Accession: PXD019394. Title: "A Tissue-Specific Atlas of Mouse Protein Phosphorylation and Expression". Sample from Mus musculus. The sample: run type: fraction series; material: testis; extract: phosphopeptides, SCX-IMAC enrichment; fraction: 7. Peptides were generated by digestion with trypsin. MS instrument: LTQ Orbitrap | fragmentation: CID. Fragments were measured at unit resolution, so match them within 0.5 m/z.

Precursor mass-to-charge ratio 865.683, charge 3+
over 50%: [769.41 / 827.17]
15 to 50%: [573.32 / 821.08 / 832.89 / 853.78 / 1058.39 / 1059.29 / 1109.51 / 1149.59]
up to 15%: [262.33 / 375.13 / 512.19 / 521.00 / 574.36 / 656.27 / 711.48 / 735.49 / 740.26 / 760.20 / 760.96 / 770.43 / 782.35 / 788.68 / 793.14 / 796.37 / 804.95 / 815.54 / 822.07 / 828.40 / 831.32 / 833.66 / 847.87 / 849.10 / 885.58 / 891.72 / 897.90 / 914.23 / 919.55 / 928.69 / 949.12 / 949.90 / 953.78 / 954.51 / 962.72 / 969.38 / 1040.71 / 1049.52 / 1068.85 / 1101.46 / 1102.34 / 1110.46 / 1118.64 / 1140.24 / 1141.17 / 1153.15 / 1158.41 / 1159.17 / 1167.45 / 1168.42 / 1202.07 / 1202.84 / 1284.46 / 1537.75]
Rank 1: HTGMASIDSSAPETTS(+79.97)DSS(+79.97)PTLSR, 40% / HTGMASIDSSAPETTSDS(+79.97)S(+79.97)PTLSR, 25% / HTGMASIDSSAPETT(+79.97)SDSS(+79.97)PTLSR, 15% / HTGMASIDSSAPET(+79.97)TSDSS(+79.97)PTLSR, 10%
The doubt is over which residue is modified.
Protein match: Zinc finger SWIM domain-containing protein 8 (Zswim8, Q3UHH1); Protein positions: 1140-1163; Precursor neutral mass: 2594.027 Da
Fragment annotation under the best match: y2 = 262.33, y3 = 375.13, y5 = 573.32, y6 = 740.26, y9 = 1109.51, y11++ = 656.27, y13 = 1537.75, y13++ = 769.41, y14++ = 804.95, y19++ = 1049.52, b11 = 1058.39, b13 = 1284.46, b22++ = 1167.45, y13-H2O++ = 760.20, y21-H3PO4++ = 1101.46, b10-H2O = 969.38, b19-H3PO4++ = 962.72, b22-H3PO4++ = 1118.64, b22-H2O++ = 1158.41, y7 or b16++ = 827.17, y5 iso1 = 574.36, b11 iso1 = 1059.29, y9 iso1 = 1110.46